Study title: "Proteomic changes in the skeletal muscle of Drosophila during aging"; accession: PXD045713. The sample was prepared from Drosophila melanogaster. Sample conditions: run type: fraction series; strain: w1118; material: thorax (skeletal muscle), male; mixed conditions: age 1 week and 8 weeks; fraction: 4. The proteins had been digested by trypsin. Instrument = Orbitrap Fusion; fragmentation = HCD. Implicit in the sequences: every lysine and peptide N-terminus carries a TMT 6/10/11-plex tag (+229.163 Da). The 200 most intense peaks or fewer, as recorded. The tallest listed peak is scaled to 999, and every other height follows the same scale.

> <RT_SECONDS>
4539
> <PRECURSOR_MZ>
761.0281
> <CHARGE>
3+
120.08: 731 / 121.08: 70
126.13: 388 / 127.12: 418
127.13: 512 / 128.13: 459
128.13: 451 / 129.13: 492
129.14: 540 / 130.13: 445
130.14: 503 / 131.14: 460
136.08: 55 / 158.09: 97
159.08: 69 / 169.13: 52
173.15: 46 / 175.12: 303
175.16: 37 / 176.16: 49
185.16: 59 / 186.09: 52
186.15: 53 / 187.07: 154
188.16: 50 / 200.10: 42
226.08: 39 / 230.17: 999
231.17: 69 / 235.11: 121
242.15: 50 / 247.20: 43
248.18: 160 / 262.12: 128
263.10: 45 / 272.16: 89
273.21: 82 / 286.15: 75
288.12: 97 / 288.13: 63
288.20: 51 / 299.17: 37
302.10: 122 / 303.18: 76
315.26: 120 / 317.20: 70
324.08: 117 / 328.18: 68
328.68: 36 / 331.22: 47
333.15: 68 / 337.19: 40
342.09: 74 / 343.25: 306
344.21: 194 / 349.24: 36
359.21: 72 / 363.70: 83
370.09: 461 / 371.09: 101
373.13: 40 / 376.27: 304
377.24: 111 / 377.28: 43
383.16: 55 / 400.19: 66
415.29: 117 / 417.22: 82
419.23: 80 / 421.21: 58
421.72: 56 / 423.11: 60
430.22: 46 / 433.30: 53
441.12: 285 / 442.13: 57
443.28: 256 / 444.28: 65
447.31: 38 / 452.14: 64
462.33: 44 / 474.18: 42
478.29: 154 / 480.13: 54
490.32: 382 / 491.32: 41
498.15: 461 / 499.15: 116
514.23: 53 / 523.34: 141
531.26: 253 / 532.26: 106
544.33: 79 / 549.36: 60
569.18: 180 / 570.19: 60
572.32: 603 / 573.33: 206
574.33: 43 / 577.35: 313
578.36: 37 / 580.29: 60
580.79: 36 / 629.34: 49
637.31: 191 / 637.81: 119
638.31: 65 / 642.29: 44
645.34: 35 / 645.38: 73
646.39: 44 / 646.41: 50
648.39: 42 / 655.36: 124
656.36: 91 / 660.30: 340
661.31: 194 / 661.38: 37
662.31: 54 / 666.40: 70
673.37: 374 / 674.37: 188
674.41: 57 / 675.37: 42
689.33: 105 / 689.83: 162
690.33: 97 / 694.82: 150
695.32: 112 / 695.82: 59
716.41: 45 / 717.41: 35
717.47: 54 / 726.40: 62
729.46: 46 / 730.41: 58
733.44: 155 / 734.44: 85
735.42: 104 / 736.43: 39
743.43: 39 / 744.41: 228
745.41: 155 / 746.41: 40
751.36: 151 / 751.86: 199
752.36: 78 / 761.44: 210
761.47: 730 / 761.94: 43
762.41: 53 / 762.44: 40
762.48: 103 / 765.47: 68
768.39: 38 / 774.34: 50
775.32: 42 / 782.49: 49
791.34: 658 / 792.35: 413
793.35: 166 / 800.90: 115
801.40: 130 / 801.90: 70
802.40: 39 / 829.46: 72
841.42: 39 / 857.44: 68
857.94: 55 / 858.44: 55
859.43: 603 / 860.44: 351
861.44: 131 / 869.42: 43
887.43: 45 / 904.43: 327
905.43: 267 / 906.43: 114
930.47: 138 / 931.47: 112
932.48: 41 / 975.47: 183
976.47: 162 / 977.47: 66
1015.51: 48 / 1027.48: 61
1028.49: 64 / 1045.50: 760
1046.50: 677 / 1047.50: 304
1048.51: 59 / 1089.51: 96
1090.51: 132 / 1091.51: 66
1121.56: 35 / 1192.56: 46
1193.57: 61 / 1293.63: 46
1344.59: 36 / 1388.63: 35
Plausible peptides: {"NVETADADFNALMENNQR": "high"}
Chemical formula: C91[13C]4H150N27[15N]O35S
Theoretical neutral mass: 2280.0644 Da
Intensity explained: 62%
Cleavages seen: 17 of 17
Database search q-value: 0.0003
From protein: GH09761p (Dmel\CG11892, Q7K025)
Position in protein: 387-404
Species: Drosophila melanogaster
Fragment ions: y(1) +R (175.12) | y(2) +Q (303.18) | y(3) +N (417.22) | y(4) +N (531.26) | y(5) +E (660.30) | y(6) +M (791.34) | y(7) +L (904.43) | y(8) +A (975.47) | y(9) +N (1089.51) | b(1) +N (344.21) | b(2) +V (443.28) | b(3) +E (572.32) | b(4) +T (673.37) | b(5) +A (744.41) | b(6) +D (859.43) | b(7) +A (930.47) | b(8) +D (1045.50) | b(9) +F (1192.56) | y(1)-NH3 (158.09) | y(2)-NH3 (286.15) | y(3)-NH3 (400.19) | y(4)-NH3 (514.23) | y(5)-H2O (642.29) | b(4)-H2O (655.36) | b(5)-H2O (726.40) | b(6)-H2O (841.42) | b(8)-H2O (1027.48) | a(2) (415.29) | a(3) (544.33) | a(4) (645.38) | a(5) (716.41) | int. AD-CO (159.08) | int. NA (186.09) | int. AD (187.07) | int. DF-CO (235.11) | int. FN (262.12) | int. DF (263.10) | int. TAD (288.12) | int. NAL (299.17) | int. DAD (302.10) | int. FNA (333.15) | int. ADAD (373.13) | imm. F (120.08) | tag ion (230.17) | tag reporter (126.13) | tag reporter (127.12) | tag reporter (127.13) | tag reporter (128.13) | tag reporter (128.13) | tag reporter (129.13) | tag reporter (129.14) | tag reporter (130.13) | tag reporter (130.14) | tag reporter (131.14) | imm. F M+1 (121.08) | tag ion M+1 (231.17) | b(2) M+1 (444.28) | y(4) M+1 (532.26) | b(3) M+1 (573.33) | b(3) M+2 (574.33) | b(4)-H2O M+1 (656.36) | y(5) M+1 (661.31) | y(5) M+2 (662.31) | b(4) M+1 (674.37) | b(4) M+2 (675.37) | a(5) M+1 (717.41) | b(5) M+1 (745.41) | b(5) M+2 (746.41) | y(6) M+1 (792.35) | y(6) M+2 (793.35) | b(6) M+1 (860.44) | b(6) M+2 (861.44) | y(7) M+1 (905.43) | y(7) M+2 (906.43) | b(7) M+1 (931.47) | b(7) M+2 (932.48) | y(8) M+1 (976.47) | y(8) M+2 (977.47) | b(8)-H2O M+1 (1028.49) | b(8) M+1 (1046.50) | b(8) M+2 (1047.50) | b(8) M+3 (1048.51) | b(9) M+1 (1193.57)